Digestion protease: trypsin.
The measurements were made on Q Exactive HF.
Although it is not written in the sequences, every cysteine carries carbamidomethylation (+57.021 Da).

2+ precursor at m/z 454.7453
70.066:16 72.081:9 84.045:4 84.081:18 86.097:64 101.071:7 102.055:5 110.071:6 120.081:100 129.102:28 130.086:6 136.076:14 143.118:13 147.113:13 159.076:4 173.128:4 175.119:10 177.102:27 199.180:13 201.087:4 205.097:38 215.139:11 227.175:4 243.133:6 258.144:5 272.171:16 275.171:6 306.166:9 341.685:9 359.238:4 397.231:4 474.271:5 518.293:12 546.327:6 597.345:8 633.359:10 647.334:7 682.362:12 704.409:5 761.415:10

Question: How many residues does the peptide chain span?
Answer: It has 9 residues.

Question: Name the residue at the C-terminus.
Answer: K, lysine.

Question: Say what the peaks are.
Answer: 147.113 y1 | 275.171 y2 | 546.327 y5 | 633.359 y6 | 761.415 y8 | 205.097 b2 | 129.102 y1-H2O | 130.086 y1-NH3 | 258.144 y2-NH3 | 177.102 a2 | 159.076 AS internal | 215.139 TI internal | 84.045 Imm-Q-NH3 | 84.081 Imm-K-NH3 | 86.097 Imm-L/I | 101.071 Imm-Q | 120.081 Imm-F

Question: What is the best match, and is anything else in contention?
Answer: FGASGTIQK
Chance of being right: 99%

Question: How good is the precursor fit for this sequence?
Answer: The deviation from the calculated m/z of 454.7454 is -0.3 ppm.

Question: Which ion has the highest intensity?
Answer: Peak m/z 120.081 -> Imm-F: the immonium ion of phenylalanine.

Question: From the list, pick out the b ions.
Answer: b2.

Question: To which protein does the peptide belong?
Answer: Innexin (inx, A0A7M7QPW6), residues 248 to 256.